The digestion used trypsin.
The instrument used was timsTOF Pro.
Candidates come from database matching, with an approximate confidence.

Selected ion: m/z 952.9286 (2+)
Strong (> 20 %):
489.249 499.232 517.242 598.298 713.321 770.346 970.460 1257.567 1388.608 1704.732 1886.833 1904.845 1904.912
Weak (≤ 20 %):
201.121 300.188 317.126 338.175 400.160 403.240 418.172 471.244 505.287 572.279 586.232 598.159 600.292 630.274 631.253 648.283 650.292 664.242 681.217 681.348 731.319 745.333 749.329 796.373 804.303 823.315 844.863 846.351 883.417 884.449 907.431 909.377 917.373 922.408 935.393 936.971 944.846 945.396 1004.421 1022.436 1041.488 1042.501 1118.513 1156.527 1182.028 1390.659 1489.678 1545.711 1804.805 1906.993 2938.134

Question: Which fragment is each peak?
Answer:
m/z 598.298: y4
m/z 713.321: y5
m/z 770.346: y6
m/z 883.417: y7
m/z 970.460: y8
m/z 1041.488: y9
m/z 1156.527: y10
m/z 1257.567: y11
m/z 1388.608: y12
m/z 1704.732: y15
m/z 201.121: b2
m/z 418.172: b4
m/z 517.242: b5
m/z 648.283: b6
m/z 749.329: b7
m/z 935.393: b9
m/z 1022.436: b10
m/z 400.160: b4-H2O
m/z 499.232: b5-H2O
m/z 630.274: b6-H2O
m/z 731.319: b7-H2O
m/z 846.351: b8-H2O
m/z 917.373: b9-H2O
m/z 1004.421: b10-H2O
m/z 489.249: a5
m/z 1904.845: precursor
m/z 317.126: internal VC[Carbamidomethyl]G

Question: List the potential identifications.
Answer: TVC[Carbamidomethyl]GVMTDASLGDPYYR (confident, 99%)